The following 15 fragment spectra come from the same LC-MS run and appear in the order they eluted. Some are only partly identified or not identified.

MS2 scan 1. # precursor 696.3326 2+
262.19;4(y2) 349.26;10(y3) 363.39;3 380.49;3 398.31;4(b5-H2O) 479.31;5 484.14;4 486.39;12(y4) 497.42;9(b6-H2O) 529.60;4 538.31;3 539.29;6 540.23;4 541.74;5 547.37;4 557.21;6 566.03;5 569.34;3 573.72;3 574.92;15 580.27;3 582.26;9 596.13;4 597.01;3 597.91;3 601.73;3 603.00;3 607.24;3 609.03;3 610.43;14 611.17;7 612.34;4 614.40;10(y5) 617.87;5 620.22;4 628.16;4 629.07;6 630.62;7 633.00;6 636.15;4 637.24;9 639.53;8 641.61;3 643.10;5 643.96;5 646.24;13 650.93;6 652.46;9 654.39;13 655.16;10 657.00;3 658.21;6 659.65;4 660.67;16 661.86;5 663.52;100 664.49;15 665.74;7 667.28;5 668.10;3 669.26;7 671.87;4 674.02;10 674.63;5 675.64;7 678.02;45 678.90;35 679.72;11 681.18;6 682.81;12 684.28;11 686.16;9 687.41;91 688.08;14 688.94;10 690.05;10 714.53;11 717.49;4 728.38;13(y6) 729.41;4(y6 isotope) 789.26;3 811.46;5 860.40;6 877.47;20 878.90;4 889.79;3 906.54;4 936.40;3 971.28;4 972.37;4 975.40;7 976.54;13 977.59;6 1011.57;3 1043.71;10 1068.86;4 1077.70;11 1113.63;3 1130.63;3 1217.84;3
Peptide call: ATAATVM[Oxidation]NQHSSR at M+2 - 85%; alternatively something unlisted - 15%
Bonds covered: 5 of 12; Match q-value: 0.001; From protein: Kinesin-like protein KIFC2 (Kifc2, O08672)

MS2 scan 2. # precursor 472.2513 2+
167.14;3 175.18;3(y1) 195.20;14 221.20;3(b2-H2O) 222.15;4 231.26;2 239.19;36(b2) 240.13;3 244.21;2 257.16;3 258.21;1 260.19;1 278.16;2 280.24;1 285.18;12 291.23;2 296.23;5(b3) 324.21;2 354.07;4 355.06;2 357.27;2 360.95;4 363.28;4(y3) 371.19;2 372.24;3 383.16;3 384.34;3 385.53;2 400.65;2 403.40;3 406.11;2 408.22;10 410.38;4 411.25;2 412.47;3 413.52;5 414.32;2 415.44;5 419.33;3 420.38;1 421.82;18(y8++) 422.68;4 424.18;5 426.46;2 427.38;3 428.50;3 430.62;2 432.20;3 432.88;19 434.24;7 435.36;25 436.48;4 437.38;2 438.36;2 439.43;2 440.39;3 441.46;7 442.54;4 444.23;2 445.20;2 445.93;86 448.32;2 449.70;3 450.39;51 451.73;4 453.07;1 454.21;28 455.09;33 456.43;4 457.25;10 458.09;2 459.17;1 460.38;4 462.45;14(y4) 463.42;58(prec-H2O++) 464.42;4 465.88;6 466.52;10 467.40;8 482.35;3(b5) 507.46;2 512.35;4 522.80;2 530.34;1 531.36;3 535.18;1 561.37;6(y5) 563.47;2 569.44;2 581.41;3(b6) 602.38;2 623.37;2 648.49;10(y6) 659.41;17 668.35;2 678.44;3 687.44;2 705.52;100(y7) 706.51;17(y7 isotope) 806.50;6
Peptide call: THGSVVSTR - 99%
Bonds covered: 7 of 8; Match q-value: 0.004; From protein: Fatty acid-binding protein, heart (Fabp3, P11404)

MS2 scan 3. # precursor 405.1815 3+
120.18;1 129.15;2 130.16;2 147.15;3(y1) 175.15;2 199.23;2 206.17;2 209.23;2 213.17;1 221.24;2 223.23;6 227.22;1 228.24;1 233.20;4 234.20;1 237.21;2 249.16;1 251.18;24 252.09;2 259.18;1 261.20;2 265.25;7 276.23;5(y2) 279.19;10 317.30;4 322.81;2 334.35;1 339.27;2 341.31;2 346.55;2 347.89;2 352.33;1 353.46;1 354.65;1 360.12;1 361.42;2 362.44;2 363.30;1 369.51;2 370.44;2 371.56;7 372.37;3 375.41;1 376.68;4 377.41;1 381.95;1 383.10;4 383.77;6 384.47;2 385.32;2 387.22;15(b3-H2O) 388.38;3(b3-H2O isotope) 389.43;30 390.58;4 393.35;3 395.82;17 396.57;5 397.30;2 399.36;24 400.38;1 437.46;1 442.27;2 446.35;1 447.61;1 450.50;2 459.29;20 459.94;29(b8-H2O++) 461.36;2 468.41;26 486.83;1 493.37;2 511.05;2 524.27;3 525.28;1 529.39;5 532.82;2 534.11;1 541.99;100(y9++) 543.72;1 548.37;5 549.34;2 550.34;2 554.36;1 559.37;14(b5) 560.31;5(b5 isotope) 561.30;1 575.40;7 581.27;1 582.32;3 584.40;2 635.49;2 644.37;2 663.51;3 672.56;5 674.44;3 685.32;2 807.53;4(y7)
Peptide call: EQFPGTEM[Oxidation]EK at M+2 - 40%; alternatively something unlisted - 60%

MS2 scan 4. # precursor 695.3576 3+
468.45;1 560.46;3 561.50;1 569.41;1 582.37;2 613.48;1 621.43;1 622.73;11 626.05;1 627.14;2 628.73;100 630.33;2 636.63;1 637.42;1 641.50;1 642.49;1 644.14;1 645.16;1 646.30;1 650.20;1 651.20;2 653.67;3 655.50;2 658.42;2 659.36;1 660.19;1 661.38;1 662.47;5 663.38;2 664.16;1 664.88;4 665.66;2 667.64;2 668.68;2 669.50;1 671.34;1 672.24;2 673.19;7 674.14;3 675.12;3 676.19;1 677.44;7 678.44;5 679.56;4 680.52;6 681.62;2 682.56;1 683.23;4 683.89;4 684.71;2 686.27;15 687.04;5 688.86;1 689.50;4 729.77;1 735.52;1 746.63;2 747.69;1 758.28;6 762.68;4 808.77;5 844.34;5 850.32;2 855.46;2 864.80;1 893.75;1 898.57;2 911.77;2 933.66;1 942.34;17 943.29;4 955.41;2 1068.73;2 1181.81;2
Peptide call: not identified

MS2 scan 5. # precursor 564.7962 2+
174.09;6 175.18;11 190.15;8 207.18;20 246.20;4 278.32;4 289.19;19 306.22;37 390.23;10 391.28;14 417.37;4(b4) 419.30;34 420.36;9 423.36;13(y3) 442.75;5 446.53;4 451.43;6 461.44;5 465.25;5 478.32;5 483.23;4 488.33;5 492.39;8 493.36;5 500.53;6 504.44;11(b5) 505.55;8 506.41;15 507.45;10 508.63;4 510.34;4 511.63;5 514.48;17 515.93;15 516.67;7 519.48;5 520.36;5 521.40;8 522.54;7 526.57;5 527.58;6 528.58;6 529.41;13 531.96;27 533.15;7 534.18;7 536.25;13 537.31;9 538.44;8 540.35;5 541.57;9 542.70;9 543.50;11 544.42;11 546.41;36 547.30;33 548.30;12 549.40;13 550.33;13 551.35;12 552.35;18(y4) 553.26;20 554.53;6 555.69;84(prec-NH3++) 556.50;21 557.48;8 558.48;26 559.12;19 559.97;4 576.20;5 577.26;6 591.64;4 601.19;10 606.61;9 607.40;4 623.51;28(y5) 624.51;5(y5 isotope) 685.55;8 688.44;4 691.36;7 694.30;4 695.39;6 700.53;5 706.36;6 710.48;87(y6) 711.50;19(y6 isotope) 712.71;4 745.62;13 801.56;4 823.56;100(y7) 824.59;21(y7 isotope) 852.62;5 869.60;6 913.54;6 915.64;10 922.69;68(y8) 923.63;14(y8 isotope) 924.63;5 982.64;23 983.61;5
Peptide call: GM[Oxidation]VLSAEYIK at M+2 - 99%
Bonds covered: 6 of 9; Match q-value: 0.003; From protein: Diacylglycerol lipase-alpha (Dagla, Q6WQJ1)

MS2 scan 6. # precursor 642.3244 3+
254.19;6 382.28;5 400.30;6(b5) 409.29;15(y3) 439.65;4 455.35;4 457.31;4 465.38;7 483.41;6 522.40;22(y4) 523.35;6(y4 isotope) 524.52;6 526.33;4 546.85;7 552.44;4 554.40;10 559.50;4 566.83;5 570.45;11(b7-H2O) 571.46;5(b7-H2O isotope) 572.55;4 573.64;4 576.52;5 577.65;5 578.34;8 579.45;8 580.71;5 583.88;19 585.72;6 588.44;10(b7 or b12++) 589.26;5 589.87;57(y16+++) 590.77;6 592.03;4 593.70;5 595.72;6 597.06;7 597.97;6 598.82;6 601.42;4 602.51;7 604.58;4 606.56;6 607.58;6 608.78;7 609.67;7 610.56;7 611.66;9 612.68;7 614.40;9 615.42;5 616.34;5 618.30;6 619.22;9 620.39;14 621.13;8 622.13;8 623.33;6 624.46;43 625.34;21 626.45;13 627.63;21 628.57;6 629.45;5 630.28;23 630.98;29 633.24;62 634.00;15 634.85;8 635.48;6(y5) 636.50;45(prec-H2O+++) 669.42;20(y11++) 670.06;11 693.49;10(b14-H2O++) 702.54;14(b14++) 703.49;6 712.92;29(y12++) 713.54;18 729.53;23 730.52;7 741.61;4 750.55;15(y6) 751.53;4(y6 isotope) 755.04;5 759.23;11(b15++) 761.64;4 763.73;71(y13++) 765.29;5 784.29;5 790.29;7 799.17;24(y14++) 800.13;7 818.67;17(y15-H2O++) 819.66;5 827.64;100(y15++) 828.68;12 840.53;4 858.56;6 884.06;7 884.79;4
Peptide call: ASIGATSN[Deamidated]KDTQDILYAR - 95%
Bonds covered: 10 of 17; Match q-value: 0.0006; From protein: Citramalyl-CoA lyase, mitochondrial (Clybl, Q8R4N0)

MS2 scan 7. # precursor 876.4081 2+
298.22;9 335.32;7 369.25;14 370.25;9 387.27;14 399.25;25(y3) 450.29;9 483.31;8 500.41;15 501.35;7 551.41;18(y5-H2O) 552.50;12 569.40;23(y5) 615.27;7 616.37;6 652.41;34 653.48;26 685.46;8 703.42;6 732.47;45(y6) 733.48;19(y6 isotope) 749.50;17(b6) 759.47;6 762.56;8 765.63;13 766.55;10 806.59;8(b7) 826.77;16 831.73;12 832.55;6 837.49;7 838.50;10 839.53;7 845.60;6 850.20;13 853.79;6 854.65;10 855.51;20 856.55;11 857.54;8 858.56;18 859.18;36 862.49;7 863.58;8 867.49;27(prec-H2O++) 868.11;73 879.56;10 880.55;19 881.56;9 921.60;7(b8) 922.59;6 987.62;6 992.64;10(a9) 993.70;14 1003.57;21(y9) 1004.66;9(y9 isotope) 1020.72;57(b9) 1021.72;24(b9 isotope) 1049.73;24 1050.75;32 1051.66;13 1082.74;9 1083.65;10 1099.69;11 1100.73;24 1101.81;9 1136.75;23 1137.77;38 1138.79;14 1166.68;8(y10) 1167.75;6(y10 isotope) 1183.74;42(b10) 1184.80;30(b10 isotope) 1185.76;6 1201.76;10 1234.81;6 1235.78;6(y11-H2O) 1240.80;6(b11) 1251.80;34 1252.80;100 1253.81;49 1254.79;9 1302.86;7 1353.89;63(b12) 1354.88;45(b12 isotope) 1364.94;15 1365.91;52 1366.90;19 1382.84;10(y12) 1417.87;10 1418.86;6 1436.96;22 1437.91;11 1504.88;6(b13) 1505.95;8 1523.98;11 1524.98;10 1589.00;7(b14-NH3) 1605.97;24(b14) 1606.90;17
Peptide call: KIQESYGDVYGIC[+47.9847]TK - 40%; alternatively something unlisted - 60%

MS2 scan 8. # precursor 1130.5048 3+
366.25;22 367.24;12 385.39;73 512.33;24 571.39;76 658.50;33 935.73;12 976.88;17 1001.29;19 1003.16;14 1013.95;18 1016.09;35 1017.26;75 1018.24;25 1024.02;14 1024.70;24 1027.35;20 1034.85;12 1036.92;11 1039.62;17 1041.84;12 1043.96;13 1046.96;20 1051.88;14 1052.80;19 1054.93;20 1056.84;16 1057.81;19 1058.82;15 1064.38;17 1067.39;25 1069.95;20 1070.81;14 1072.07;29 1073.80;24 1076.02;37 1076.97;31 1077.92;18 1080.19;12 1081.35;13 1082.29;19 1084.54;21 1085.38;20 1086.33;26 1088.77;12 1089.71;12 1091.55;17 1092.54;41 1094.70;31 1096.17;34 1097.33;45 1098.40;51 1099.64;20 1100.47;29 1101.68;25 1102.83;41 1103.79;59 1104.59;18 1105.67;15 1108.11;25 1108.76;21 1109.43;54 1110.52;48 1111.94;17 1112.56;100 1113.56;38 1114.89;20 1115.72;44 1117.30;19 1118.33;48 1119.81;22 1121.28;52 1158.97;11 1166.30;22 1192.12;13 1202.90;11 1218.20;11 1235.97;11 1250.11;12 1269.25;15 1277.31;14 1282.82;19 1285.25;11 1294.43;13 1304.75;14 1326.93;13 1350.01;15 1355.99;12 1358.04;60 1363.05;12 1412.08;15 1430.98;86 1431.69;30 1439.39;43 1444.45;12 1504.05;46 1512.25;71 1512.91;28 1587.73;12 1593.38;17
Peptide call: no peptide assigned

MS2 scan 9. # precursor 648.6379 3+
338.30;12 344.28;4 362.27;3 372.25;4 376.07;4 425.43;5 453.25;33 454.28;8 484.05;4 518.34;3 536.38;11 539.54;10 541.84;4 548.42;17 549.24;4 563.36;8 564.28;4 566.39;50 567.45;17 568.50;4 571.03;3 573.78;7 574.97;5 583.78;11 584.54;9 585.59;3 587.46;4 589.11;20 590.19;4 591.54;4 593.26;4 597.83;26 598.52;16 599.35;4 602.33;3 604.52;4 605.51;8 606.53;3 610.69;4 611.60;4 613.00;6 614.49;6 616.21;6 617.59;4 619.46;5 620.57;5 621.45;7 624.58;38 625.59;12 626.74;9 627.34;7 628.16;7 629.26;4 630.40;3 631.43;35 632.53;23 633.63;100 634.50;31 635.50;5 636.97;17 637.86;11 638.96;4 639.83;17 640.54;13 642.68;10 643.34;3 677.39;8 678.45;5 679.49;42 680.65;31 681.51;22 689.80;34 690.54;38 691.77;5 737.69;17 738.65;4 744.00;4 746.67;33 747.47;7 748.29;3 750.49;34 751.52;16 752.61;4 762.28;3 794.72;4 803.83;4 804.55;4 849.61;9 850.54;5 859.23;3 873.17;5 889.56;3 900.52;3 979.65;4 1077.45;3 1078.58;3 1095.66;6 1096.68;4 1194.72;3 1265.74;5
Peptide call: not identified

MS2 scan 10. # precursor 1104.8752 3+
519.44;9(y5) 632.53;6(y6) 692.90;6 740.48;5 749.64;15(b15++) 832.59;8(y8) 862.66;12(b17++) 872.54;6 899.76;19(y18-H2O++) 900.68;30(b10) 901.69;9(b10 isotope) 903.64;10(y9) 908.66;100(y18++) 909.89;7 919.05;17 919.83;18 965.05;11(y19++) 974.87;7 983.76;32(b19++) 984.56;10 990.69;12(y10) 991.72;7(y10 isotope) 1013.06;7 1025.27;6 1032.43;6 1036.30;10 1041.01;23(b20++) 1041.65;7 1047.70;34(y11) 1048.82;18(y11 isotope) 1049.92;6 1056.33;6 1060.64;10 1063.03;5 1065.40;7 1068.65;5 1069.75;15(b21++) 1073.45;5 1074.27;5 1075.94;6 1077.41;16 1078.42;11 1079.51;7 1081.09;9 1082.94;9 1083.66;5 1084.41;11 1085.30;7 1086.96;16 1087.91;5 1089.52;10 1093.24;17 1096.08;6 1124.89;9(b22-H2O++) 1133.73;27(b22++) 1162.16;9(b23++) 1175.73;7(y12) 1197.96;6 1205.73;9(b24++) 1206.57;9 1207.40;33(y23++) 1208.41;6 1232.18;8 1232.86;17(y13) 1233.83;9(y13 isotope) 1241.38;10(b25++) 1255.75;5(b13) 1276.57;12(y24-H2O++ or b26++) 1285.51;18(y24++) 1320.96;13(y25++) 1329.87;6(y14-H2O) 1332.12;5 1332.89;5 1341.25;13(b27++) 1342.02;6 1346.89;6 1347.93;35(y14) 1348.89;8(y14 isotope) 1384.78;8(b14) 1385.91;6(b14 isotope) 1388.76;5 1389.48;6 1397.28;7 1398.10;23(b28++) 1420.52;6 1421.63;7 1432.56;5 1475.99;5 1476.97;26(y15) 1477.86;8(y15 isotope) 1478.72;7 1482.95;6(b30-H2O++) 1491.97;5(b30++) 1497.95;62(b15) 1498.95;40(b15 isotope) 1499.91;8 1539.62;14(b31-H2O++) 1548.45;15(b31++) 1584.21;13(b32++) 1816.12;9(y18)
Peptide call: TGAAGDSLARPEEELPEIEN[Deamidated]GQGSAAEISTIAK - 95%
Bonds covered: 20 of 32; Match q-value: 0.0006; From protein: Protein phosphatase 1 regulatory subunit 29 (Elfn2, Q68FM6)

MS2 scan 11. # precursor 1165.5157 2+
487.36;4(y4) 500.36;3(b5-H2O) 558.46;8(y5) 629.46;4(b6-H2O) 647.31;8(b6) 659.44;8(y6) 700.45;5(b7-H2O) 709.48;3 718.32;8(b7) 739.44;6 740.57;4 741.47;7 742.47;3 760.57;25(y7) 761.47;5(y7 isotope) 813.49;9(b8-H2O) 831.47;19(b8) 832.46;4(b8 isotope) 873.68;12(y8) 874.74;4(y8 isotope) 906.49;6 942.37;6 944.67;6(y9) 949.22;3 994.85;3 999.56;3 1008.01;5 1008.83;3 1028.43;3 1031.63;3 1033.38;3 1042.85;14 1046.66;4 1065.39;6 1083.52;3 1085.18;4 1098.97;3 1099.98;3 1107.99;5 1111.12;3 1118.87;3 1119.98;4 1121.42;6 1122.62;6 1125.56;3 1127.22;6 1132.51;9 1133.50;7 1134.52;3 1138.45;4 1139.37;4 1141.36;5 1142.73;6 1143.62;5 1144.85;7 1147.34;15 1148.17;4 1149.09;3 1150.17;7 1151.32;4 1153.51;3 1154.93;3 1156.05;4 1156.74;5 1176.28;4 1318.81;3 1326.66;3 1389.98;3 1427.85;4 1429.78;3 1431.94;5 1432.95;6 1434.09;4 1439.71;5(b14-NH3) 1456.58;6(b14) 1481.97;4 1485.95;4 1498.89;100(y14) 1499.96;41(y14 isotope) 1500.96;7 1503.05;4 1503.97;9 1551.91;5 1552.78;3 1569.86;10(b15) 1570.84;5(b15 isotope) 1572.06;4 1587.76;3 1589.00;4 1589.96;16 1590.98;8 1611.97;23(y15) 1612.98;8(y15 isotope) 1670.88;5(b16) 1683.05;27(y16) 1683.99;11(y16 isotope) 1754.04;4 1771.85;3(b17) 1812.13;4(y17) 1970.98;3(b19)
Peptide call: TDDDAEAICSM[+15.9949]CNALTTAQIVK at M+1 - 90%
From protein: Unconventional myosin-Va (Myo5a, Q99104)

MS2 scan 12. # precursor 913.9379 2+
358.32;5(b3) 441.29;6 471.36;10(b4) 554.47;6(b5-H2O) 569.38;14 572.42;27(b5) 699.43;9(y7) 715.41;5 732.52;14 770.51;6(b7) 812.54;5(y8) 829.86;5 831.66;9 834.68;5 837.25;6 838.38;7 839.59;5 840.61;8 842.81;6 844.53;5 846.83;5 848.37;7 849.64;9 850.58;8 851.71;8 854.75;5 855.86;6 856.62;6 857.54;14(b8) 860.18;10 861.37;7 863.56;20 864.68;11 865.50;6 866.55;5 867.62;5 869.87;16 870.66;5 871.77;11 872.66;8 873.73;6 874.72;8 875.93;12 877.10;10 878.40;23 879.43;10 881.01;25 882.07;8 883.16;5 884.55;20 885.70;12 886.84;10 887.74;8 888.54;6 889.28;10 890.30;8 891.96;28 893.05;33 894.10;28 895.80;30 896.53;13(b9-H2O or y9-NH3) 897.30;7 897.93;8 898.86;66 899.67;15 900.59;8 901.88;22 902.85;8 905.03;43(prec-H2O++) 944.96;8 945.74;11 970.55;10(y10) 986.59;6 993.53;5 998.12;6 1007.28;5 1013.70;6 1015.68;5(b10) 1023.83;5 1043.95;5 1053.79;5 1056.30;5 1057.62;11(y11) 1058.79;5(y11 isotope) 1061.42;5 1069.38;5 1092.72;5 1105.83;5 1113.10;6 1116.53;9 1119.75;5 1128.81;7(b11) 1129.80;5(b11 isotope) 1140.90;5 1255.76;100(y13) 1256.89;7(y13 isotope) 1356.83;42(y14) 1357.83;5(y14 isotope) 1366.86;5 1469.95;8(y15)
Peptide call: DLELTPTSGTLC[+47.9847]GSLSGK - 35%; alternatively something unlisted - 65%

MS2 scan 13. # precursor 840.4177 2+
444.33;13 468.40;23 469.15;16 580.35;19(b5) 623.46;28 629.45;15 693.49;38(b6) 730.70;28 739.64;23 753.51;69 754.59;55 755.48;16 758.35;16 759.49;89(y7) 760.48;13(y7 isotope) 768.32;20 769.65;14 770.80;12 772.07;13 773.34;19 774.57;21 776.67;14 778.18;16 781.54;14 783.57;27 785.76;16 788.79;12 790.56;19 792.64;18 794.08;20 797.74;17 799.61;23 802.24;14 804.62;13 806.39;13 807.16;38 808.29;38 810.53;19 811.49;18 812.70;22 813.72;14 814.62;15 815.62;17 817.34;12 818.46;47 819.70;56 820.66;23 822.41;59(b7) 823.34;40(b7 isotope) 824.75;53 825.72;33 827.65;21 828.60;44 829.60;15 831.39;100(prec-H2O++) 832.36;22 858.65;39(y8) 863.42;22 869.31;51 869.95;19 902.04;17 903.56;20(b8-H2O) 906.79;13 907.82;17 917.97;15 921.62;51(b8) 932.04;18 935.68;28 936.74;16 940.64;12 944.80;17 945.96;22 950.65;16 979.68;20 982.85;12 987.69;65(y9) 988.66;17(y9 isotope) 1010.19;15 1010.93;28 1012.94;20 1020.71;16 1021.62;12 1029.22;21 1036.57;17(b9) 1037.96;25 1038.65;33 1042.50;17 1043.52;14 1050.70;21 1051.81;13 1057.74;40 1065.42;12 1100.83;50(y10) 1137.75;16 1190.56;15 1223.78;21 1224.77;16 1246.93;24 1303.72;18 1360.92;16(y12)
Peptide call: M[Oxidation]GDFLIEVN[Deamidated]GQNVVK - 35%; alternatively something unlisted - 65%

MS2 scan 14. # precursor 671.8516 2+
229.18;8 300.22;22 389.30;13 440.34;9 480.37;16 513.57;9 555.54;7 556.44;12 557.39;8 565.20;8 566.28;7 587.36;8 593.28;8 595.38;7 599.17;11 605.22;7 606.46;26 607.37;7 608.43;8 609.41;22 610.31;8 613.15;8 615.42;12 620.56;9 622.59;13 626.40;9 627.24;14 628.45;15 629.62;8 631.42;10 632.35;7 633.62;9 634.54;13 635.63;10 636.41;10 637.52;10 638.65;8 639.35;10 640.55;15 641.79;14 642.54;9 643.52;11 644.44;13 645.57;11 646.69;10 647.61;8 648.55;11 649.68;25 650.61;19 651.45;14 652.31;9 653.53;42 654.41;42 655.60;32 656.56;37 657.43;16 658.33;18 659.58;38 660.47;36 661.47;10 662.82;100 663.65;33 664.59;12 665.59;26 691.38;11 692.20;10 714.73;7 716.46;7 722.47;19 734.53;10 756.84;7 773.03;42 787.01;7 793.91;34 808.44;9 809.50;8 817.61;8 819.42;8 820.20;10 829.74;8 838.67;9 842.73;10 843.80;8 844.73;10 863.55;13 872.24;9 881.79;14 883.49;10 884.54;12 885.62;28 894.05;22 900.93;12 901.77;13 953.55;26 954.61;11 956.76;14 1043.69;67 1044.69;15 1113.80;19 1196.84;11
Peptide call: no peptide assigned

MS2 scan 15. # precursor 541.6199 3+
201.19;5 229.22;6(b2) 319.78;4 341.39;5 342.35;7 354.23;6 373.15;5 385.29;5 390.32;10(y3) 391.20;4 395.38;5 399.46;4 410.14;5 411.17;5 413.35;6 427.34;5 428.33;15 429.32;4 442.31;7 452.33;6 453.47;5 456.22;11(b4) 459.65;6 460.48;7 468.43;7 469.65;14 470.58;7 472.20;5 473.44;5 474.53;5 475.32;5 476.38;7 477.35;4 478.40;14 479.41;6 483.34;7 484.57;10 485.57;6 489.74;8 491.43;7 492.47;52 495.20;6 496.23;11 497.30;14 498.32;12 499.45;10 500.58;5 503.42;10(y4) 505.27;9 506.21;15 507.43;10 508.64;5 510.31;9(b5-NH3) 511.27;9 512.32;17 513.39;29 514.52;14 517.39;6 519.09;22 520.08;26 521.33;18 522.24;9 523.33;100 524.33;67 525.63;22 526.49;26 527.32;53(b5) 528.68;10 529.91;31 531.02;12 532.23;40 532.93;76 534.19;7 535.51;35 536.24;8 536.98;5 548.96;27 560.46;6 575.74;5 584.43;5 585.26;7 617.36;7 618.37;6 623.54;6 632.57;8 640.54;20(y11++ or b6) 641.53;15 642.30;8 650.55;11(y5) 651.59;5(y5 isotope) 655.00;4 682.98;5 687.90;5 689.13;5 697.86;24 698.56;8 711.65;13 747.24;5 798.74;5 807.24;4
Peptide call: DLLNALPSM[Oxidation]FINTR at M+2 - 80%; alternatively something unlisted - 20%

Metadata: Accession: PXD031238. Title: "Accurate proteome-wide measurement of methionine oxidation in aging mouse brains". The sample originates from Mus musculus. The study presents a stable-isotope (16O/18O hydrogen peroxide) blocking method, MobB, to quantify low in vivo methionine oxidation proteome-wide. It was applied to brain cortices of young (6 months) and old (20 months) male mice, three animals per age, with isotope titration points and technical replicates. The sample: strain: C57BL/6; material: brain cortex. Digestion of the proteins employed trypsin. For these measurements the instrument was Orbitrap Fusion Lumos and fragmentation was done by CID. Expect fragment mass errors of up to 0.5 m/z.